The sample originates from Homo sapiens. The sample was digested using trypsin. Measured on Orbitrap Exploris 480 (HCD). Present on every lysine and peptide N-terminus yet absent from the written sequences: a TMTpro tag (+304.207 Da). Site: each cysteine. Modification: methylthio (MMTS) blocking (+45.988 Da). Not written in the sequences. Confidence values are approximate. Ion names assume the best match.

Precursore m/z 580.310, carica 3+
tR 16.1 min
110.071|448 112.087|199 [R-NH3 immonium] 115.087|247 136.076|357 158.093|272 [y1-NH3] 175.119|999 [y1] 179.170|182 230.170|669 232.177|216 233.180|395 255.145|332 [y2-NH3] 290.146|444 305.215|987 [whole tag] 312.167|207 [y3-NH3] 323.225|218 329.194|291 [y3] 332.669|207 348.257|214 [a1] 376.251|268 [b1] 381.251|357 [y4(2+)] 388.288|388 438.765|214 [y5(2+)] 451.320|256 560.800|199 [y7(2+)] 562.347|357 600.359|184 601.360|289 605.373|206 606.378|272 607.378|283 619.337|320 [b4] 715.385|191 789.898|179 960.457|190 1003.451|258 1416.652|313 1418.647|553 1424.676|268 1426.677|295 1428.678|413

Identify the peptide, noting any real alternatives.
AGADEDDKGPR 99%